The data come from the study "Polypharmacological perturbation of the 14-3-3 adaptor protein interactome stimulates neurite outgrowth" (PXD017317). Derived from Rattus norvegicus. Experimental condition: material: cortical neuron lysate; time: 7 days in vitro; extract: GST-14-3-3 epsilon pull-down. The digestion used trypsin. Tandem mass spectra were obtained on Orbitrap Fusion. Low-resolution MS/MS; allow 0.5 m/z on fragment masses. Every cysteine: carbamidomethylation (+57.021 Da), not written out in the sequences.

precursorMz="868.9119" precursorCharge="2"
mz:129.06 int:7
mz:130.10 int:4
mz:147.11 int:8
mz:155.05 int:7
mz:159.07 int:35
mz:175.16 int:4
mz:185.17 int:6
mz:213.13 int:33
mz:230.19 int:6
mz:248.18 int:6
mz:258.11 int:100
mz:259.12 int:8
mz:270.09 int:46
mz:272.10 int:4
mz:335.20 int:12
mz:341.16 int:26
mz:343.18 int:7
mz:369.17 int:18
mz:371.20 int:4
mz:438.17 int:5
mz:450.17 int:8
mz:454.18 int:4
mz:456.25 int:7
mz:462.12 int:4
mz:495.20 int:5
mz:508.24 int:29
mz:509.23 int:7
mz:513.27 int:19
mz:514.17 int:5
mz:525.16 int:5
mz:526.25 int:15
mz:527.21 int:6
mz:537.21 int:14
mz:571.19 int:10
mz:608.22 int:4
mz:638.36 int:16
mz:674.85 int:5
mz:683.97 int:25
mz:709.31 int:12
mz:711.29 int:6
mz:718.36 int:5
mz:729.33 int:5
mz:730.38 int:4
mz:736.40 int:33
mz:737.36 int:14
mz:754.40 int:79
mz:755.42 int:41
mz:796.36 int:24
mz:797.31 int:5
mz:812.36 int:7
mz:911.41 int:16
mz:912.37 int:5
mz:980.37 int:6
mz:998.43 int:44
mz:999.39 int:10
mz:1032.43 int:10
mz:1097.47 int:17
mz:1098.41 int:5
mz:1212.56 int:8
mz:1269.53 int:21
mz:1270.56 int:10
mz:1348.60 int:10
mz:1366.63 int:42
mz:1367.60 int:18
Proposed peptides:
1) TGVLPGDVSDSATSDSTK - 0.99
Formula: C70H117N19O32; Precursor mass error: -1.1 ppm; Share of listed intensity explained: 55%; Bond coverage: 16 of 17; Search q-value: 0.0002
Ion assignments: 129.06 -> y1-H2O | 147.11 -> y1 | 159.07 -> b2 | 248.18 -> y2 | 258.11 -> b3 | 335.20 -> y3 | 343.18 -> a4 | 371.20 -> b4 | 450.17 -> y4 | 456.25 -> y9++ | 508.24 -> b6-NH3 | 509.23 -> b6-NH3 iso1 | 525.16 -> b6 | 537.21 -> y5 | 638.36 -> y6 | 674.85 -> y14-H2O++ | 683.97 -> y14++ | 709.31 -> y7 | 796.36 -> y8 | 797.31 -> y8 iso1 | 911.41 -> y9 | 912.37 -> y9 iso1 | 980.37 -> y10-H2O | 998.43 -> y10 | 999.39 -> y10 iso1 | 1097.47 -> y11 | 1098.41 -> y11 iso1 | 1212.56 -> y12 | 1269.53 -> y13 | 1270.56 -> y13 iso1 | 1348.60 -> y14-H2O | 1366.63 -> y14 | 1367.60 -> y14 iso1